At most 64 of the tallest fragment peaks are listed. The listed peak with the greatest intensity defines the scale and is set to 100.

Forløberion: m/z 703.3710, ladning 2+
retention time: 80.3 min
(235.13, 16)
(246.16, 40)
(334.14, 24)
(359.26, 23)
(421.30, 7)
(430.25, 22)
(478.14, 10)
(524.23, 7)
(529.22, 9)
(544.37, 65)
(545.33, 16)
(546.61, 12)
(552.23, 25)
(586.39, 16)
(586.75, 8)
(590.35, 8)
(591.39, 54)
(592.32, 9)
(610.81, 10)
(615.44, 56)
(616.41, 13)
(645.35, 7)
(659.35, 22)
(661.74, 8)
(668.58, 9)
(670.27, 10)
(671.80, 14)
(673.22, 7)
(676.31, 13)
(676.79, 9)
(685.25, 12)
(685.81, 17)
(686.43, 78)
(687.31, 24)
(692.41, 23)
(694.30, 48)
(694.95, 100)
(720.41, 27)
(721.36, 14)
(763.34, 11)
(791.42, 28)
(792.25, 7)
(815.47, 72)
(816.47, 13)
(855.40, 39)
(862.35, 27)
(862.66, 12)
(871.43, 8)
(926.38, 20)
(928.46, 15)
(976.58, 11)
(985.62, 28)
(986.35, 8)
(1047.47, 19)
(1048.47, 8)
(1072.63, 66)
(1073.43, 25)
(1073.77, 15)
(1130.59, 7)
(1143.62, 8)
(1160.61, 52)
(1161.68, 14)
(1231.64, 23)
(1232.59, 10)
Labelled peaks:
246.16  y2 +AR
359.26  y3 +L
430.25  y4 +A
544.37  y5 +N
615.44  y6 +A
686.43  y7 +A
815.47  y8 +E
928.46  y9 +L
985.62  y10 +G
1072.63  y11 +S
586.39  y12 2+ +V
235.13  b2 +AY
334.14  b3 +V
421.30  b4 +S
478.14  b5 +G
591.39  b6 +L
720.41  b7 +E
791.42  b8 +A
862.35  b9 +A
976.58  b10 +N
1047.47  b11 +A
1160.61  b12 +L
1231.64  b13 +A
1143.62  b12-NH3
692.41  a7
694.30  precursor-H2O 2+
545.33  y5 iso1
592.32  b6 iso1
616.41  y6 iso1
687.31  y7 iso1
721.36  b7 iso1
792.25  b8 iso1
816.47  y8 iso1
1048.47  b11 iso1
1073.43  y11 iso1
1161.68  b12 iso1
1232.59  b13 iso1
Possible peptides: {"AYVSGLEAANALAR": "99%"}
Elemental formula: C61H100N18O20 | Error: -6.2 ppm | Backbone bonds with an ion: 12 of 13 | From protein: Amine oxidase domain-containing protein (AB1Y20_009483, A0AB34K0F5) | Protein's organism: Prymnesium parvum | Precursor neutral mass: 1404.727 Da | Residues the ladder does not order: A1-Y2

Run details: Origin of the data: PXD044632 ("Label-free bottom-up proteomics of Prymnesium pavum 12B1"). Derived from Prymnesium parvum. The protease used was trypsin. MS instrument: Orbitrap Fusion | fragmentation: CID. Fragment tolerance: 0.5 m/z.